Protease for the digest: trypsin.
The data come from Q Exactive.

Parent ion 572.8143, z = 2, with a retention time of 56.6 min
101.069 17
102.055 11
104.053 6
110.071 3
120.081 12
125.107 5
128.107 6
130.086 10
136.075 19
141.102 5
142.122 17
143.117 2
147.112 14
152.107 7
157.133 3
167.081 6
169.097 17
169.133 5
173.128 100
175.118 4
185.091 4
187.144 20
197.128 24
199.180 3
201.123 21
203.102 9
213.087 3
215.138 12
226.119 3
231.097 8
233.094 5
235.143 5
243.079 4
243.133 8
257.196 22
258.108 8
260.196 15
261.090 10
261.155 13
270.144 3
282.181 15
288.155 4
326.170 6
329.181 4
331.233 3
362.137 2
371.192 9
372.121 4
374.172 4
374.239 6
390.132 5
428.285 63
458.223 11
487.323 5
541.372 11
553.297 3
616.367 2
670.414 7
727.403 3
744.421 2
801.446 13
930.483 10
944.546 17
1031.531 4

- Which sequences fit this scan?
  LTEMELPALK 0.90

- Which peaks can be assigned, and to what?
  147.112 = y1 | 260.196 = y2 | 331.233 = y3 | 428.285 = y4 | 541.372 = y5 | 670.414 = y6 | 801.446 = y7 | 930.483 = y8 | 1031.531 = y9 | 215.138 = b2 | 130.086 = y1-NH3 | 197.128 = b2-H2O | 326.170 = b3-H2O | 187.144 = a2 | 282.181 = internal LPA | 362.137 = internal TEM | 372.121 = internal EME-H2O | 374.172 = internal MEL | 390.132 = internal EME | 102.055 = imm. E | 104.053 = imm. M
Probably mixed in: TVSLQELINK (2+), giving 201.123 = b2 | 261.155 = y2 | 288.155 = b3 | 374.239 = y3 | 487.323 = y4 | 616.367 = y5 | 744.421 = y6